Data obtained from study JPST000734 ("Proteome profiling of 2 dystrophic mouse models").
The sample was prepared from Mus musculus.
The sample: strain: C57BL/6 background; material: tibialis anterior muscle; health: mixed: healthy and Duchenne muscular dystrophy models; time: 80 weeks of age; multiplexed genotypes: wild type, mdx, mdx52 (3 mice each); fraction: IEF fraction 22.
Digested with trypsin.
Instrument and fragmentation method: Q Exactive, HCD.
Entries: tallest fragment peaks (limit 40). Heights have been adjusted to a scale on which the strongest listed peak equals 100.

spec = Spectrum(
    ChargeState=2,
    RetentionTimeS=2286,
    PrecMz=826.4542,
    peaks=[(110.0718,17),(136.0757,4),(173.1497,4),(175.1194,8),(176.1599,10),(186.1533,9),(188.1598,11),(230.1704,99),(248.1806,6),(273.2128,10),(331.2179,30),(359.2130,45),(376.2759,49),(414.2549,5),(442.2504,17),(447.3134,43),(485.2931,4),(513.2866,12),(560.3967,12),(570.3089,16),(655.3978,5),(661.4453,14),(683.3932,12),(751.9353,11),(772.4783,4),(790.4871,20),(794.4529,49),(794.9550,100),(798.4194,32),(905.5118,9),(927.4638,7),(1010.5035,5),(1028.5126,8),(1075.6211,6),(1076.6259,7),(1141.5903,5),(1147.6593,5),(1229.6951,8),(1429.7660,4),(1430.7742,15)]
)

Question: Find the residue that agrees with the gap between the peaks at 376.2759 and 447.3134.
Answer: The spacing of 71.0375 matches alanine (A), whose residue mass is 71.0371.

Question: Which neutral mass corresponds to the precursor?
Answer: From (m/z − 1.00728) × 2 we get 1650.894 Da.

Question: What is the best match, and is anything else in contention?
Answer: [TMT6plex]-EM[Oxidation]AGLDETIAK[TMT6plex] (prob. 99%)

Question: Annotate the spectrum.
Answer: y1 (376.2759) | y2 (447.3134) | y3 (560.3967) | y4 (661.4453) | y5 (790.4871) | y6 (905.5118) | y8 (1075.6211) | b1 (359.2130) | y5-H2O (772.4783) | y10-CH4SO (1229.6951) | b2-CH4SO (442.2504) | b3-CH4SO (513.2866) | b4-CH4SO (570.3089) | b5-CH4SO (683.3932) | b6-CH4SO (798.4194) | b7-CH4SO (927.4638) | b8-CH4SO (1028.5126) | b9-CH4SO (1141.5903) | a1 (331.2179) | precursor-CH4SO^2+ (794.4529) | cleaved tag (230.1704) | y8 iso1 (1076.6259)